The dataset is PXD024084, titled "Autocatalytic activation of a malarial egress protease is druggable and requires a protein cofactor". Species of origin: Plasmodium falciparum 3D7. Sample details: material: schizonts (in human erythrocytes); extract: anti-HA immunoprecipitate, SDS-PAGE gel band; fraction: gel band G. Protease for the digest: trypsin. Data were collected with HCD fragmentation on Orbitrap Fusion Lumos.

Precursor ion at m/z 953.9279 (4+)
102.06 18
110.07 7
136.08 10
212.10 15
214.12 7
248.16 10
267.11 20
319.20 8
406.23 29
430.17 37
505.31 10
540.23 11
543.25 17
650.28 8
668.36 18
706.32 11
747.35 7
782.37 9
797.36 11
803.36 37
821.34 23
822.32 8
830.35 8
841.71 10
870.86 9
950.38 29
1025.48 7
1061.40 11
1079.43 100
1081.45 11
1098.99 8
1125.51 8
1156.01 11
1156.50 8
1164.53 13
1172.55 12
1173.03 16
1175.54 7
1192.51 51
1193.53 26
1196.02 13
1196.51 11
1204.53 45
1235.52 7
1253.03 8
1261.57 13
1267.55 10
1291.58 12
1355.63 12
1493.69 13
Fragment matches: b(8) = 1079.43 | b(9) = 1192.51 | y(21)++ = 1204.53 | b(3) = 430.17 | y(21)+++ = 803.36 | b(7) = 950.38 | y(4) = 406.23 | b(6) = 821.34 | b(2) = 267.11 | y(6) = 668.36 | a(1) = 102.06 | b(4) = 543.25 | internal NP = 212.10 | y(22)++ = 1261.57 | y(21)-NH3++ = 1196.02 | b(10) = 1291.58 | y(12) = 1355.63 | b(8)++ = 540.23 | y(20)++ = 1156.01 | b(5) = 706.32 | b(8)-H2O = 1061.40 | y(5) = 505.31 | y(2) = 248.16 | Y immonium = 136.08 | y(19)++ = 1098.99 | y(22)-NH3++ = 1253.03 | y(3) = 319.20 | H immonium = 110.07 | y(18)++ = 1025.48 | internal VN = 214.12
Proposed peptide: EHYIYDEEIVNPNM(ox)DNINTHTEEDNVYVSATK
Certainty: 95%
Mods: oxidation on M14
Formula: C163H242N42O62S
Error: +0.8 ppm
Bond coverage: 19 of 31
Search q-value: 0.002
From protein: Merozoite surface protein MSA180 (PF3D7_1014100, Q8IJQ4)
Residues: 235-266
Measured neutral mass: 3811.682 Da
Residues whose order the peaks leave open: E1-H2, D15-H20, T21-V26, T31-K32